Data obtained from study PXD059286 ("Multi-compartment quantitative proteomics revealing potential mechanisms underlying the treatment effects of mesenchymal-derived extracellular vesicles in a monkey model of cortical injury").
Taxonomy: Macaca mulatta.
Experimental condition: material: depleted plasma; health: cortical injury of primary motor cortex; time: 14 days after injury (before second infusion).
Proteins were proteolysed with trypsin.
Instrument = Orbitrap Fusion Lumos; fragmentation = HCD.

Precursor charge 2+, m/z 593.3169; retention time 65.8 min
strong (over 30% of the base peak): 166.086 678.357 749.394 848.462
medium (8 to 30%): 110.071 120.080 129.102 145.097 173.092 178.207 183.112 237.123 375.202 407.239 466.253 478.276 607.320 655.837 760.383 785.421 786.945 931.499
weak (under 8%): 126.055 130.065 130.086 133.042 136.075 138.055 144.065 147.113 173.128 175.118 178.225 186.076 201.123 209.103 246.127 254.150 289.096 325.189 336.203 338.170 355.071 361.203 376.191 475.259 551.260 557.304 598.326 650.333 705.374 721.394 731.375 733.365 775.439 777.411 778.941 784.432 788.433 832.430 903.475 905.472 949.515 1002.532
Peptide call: VVHAAEAAVTAF
ID confidence: 99%
Alternatives: none found
Modifications: none | Theoretical neutral mass: 1184.6190 Da | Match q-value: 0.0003 | Order taken from the database: V1-H3
Annotated peaks:
166.09 y1
237.12 y2
338.17 y3
336.20 b3
407.24 b4
478.28 b5
607.32 b6
678.36 b7
749.39 b8
375.20 b8(2+)
848.46 b9
949.52 b10
475.26 b10(2+)
931.50 b10-H2O
466.25 b10-H2O(2+)
1002.53 b11-H2O
721.39 a8
145.10 internal TA-CO
173.09 internal TA
173.13 internal VT-CO
183.11 internal VT-H2O
201.12 internal VT
209.10 internal HA
110.07 imm(H)
120.08 imm(F)